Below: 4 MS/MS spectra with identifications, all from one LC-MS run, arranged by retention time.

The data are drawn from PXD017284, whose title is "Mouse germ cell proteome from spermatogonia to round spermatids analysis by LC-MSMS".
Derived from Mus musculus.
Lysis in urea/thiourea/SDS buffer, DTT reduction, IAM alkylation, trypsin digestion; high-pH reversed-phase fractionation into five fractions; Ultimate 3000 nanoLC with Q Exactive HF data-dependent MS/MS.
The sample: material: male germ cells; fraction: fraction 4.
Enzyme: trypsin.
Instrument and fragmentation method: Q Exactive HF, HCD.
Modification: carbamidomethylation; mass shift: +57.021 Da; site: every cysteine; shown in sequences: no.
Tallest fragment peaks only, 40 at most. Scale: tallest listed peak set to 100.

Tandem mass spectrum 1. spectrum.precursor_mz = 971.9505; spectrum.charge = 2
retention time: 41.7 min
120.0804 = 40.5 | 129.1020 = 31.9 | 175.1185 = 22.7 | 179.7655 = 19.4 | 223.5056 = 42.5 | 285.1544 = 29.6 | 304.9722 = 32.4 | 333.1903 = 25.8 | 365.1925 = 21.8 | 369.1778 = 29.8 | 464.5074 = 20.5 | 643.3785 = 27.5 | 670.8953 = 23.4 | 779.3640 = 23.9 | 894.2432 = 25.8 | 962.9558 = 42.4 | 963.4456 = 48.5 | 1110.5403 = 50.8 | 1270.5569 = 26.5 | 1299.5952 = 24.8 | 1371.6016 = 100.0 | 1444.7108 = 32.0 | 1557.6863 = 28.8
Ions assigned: 175.1185 y1 +R | 333.1903 y3 +TG | 1110.5403 y10 | 1270.5569 y11 +C | 1371.6016 y12 +T | 1557.6863 y14 +SV | 779.3640 y14++ | 285.1544 b3 +QGV | 369.1778 b4-NH3 | 962.9558 precursor-H2O++ | 963.4456 precursor-NH3++
Match: QGVTSVTCHGGYLYSTGR
Match confidence: 0.90
Runners-up: none in contention
Modified residues: only the fixed ones
Monoisotopic mass: 1941.9003 Da
Error: -7.1 ppm
Organism: Mus musculus

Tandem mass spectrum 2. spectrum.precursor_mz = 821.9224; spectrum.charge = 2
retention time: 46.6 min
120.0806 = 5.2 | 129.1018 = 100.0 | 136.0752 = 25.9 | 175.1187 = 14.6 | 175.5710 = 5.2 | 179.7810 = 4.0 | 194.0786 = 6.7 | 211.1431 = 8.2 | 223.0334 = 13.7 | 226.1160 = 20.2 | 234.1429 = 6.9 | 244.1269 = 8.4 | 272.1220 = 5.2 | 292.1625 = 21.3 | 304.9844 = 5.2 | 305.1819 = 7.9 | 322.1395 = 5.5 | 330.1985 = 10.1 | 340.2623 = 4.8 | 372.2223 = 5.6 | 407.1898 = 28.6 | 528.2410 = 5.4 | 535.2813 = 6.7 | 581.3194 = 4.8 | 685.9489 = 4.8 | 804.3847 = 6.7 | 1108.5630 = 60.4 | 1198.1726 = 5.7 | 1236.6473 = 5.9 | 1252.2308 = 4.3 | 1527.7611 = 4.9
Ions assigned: 234.1429 y2 +SK | 305.1819 y3 +A | 581.3194 y5 +YL | 1108.5630 y10 | 1236.6473 y11 +K | 292.1625 b2 +YK | 407.1898 b3 +D | 535.2813 b4 +K | 129.1018 y1-H2O | 244.1269 KD internal | 372.2223 KDK internal | 528.2410 PPDFA internal | 120.0806 F immonium | 136.0752 Y immonium
Match: YKDKPPDFAYLASK
Match confidence: 0.90
Runners-up: none in contention
Modified residues: none
Monoisotopic mass: 1641.8403 Da
Error: -6.1 ppm
Organism: Mus musculus

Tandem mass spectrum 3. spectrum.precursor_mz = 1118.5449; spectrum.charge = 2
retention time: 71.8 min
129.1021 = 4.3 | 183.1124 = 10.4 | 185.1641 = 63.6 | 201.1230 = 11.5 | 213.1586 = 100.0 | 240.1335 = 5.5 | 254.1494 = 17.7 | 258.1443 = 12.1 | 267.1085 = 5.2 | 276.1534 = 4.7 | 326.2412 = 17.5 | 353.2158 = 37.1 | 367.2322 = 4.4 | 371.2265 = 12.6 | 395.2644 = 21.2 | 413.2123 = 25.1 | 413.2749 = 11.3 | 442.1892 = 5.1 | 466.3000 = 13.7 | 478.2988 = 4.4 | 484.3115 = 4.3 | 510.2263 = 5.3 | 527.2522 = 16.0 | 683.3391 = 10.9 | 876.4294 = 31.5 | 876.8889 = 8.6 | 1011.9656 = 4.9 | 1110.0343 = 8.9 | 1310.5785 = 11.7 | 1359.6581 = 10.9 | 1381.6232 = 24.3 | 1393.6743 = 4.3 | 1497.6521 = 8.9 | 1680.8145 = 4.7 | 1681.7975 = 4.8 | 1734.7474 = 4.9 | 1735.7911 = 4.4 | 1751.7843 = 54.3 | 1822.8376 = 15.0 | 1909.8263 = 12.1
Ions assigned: 276.1534 y2 +EK | 1497.6521 y13 | 876.8889 y16++ +PSA | 213.1586 b2 +VI | 326.2412 b3 +I | 413.2749 b4 +S | 484.3115 b5 +A | 129.1021 y1-H2O | 258.1443 y2-H2O | 1734.7474 y16-H2O | 1735.7911 y16-NH3 | 395.2644 b4-H2O | 466.3000 b5-H2O | 185.1641 a2 | 1110.0343 precursor-NH3++ | 183.1124 IS-H2O internal | 201.1230 IS internal | 442.1892 PSADA internal
Match: VIISAPSADAPM(ox)FVM(ox)GVNQEK
Match confidence: 0.85
Runners-up: none of these (0.15)
Modified residues: oxidation on M12 and oxidation on M15
Monoisotopic mass: 2235.0915 Da
Error: -7.3 ppm
Organism: Mus musculus

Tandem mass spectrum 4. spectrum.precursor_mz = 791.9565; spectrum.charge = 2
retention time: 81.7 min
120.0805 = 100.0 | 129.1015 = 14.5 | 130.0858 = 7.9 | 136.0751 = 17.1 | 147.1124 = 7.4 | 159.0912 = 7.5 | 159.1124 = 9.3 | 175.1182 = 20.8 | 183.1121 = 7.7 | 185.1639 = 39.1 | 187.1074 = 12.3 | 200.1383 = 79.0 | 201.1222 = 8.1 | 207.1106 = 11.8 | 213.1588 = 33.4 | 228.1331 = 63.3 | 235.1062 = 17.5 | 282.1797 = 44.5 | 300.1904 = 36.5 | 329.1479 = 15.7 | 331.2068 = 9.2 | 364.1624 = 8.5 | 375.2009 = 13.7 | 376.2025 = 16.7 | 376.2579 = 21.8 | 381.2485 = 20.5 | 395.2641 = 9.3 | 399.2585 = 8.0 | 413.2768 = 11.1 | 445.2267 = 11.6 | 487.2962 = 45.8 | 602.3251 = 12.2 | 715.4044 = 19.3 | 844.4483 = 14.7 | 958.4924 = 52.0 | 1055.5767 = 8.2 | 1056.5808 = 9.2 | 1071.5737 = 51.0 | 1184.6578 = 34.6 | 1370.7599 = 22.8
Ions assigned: 175.1182 y1 +R | 331.2068 y3 +GV | 487.2962 y5 +GV | 602.3251 y6 +D | 715.4044 y7 +L | 844.4483 y8 +E | 958.4924 y9 +N | 1071.5737 y10 +L | 1184.6578 y11 +L | 1370.7599 y13 +SV | 213.1588 b2 +VL | 300.1904 b3 +S | 399.2585 b4 +V | 282.1797 b3-H2O | 381.2485 b4-H2O | 185.1639 a2 | 159.1124 SV-CO internal | 183.1121 LS-H2O internal | 187.1074 SV internal | 200.1383 LN-CO internal | 201.1222 LS internal | 228.1331 LN internal | 413.2768 LSVL internal
Match: VLSVLLNELDGVGVR
Match confidence: 0.99
Runners-up: none in contention
Modified residues: none
Monoisotopic mass: 1581.9090 Da
Error: -6.7 ppm
Organism: Mus musculus